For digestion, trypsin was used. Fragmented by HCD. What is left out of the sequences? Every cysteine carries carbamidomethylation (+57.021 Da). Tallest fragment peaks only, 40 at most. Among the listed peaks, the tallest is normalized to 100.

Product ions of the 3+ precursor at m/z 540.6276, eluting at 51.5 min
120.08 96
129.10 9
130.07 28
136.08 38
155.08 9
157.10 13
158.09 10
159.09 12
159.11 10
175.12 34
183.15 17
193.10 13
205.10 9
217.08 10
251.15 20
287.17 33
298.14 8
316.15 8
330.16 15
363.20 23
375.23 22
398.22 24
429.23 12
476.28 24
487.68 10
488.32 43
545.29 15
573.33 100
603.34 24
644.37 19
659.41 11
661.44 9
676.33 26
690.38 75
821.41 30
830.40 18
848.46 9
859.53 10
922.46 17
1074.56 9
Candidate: VSELVGLTMSDISLR
Reliability: almost certain, 99%
Modifications: none
Molecular formula: C69H122N18O24S
Precursor error: +0.6 ppm
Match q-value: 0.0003
Explained peaks: 158.09 (y1-NH3); 159.11 (a2); 175.12 (y1); 298.14 (b3-H2O); 316.15 (b3); 330.16 (SEL internal); 375.23 (y3); 429.23 (b4); 488.32 (y4); 603.34 (y5); 690.38 (y6); 821.41 (y7); 922.46 (y8); 1074.56 (y10-H2O)